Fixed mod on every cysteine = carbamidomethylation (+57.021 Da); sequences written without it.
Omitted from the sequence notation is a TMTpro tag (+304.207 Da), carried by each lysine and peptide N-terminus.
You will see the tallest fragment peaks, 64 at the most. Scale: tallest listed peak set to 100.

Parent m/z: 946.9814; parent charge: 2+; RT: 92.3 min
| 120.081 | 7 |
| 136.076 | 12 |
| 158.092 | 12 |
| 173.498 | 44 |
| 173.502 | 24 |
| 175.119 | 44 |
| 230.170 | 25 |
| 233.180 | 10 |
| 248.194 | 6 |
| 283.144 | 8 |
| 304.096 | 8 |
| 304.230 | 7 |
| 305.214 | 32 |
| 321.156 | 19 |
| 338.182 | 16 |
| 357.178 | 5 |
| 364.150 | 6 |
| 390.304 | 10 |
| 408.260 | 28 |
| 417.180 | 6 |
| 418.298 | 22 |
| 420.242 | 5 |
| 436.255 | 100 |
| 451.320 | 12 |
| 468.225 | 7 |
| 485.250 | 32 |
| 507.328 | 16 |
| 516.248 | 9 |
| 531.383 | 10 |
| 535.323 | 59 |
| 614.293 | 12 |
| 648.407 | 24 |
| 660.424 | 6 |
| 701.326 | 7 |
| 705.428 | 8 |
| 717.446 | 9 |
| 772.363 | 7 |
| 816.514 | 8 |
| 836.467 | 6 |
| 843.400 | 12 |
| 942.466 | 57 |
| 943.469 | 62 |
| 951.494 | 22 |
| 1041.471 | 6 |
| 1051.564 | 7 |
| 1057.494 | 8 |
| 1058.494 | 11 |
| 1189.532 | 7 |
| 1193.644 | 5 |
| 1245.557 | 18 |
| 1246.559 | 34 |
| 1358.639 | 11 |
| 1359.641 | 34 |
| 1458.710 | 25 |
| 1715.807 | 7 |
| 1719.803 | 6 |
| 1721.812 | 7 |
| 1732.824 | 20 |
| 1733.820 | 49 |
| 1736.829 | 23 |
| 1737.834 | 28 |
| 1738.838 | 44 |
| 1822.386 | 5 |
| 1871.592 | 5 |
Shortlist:
- MVIGMDVAASEFYR [99%]
Chemical formula: C78[13C]7H134N18[15N]2O24S2
Share of listed intensity explained: 55%
Protein match: Gamma-enolase (Eno2, P07323)
Location: 240-253
Protein's organism: Rattus norvegicus
Order not shown by the fragments: none
Explained peaks: Imm-F (120.08), Imm-Y (136.08), y1-17 (158.09), y1 (175.12), int(GMD) (304.10), cleaved tag (305.21), y2-17 (321.16), y2 (338.18), int(DVAA) (357.18), int(SEF) (364.15), a1 (408.26), int(IGMD) (417.18), b1 (436.26), y3-17 (468.23), y3 (485.25), a2 (507.33), b2 (535.32), y4 (614.29), b3 (648.41), y5 (701.33), b4 (705.43), y6 (772.36), b5 (836.47), y7 (843.40), y8 (942.47), y8 iso1 (943.47), b6 (951.49), y9 (1057.49), y11 (1245.56), y12 (1358.64)

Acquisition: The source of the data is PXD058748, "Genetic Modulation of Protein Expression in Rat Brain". Sample from Rattus norvegicus. Sample details: material: whole brain. Proteolysis was carried out with trypsin. Tandem mass spectra were obtained on Orbitrap Fusion by means of HCD fragmentation.